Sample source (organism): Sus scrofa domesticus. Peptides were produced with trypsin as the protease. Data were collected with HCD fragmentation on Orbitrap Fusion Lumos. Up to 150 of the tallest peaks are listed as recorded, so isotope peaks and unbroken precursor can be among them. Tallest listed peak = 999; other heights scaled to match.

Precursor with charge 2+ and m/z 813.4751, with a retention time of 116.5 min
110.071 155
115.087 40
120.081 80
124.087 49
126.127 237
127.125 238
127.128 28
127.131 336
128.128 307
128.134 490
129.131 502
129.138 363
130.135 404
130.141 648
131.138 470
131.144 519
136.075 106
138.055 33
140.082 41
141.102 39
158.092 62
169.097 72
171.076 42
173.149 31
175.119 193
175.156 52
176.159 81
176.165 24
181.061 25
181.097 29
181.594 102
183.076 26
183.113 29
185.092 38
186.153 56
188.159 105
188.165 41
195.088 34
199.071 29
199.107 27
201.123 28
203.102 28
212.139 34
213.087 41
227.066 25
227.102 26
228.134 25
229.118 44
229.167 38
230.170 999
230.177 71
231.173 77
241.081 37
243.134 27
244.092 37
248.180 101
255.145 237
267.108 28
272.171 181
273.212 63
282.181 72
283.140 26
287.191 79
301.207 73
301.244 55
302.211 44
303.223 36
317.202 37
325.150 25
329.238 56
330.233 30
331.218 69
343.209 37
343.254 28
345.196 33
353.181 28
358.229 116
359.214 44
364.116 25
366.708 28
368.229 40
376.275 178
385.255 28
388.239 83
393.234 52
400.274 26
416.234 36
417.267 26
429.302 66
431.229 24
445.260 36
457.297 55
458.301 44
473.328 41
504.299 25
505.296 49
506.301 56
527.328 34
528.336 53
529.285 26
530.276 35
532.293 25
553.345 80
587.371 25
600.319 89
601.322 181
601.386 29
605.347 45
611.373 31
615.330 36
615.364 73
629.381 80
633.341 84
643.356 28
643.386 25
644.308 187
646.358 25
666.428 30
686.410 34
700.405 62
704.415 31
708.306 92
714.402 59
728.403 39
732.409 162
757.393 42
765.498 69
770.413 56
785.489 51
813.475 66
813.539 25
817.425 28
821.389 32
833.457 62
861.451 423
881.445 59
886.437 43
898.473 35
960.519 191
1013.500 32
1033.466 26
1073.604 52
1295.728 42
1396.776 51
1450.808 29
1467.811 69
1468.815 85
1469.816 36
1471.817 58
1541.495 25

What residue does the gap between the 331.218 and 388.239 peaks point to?
Gap 57.021: glycine (G), residue mass 57.021.

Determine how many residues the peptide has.
14 amino acid residues.

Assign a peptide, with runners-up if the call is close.
[TMT6plex]-TGGSTVEVIPALPR
Confidence: 0.99

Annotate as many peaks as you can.
y1 175.119 | y2 272.171 | y3 385.255 | y5 553.345 | y6 666.428 | y7 765.498 | y13 1295.728 | b1 331.218 | b2 388.239 | b3 445.260 | b4 532.293 | b5 633.341 | b6 732.409 | b7 861.451 | b8 960.519 | b9 1073.604 | y1-NH3 158.092 | y2-NH3 255.145 | y3-NH3 368.229 | b5-H2O 615.330 | b6-H2O 714.402 | a1 303.223 | a3 417.267 | a4 504.299 | a5 605.347 | a6 704.415 | a7 833.457 | parent 2+ 813.475 | IPA internal 282.181 | whole tag 230.170 | reporter ion 126.127 | reporter ion 127.125 | reporter ion 127.128 | reporter ion 127.131 | reporter ion 128.128 | reporter ion 128.134 | reporter ion 129.131 | reporter ion 129.138 | reporter ion 130.135 | reporter ion 130.141 | reporter ion 131.138 | reporter ion 131.144 | whole tag isotope 231.173
Looks chimeric with: [TMT6plex]-M[Oxidation]DTDLETM[Oxidation]DLDQGGEALAPR [z=3] - y3 343.209 | y5 527.328 | b4 708.306 | y8 770.413 | b5 821.389 | y9 898.473 | y10 1013.500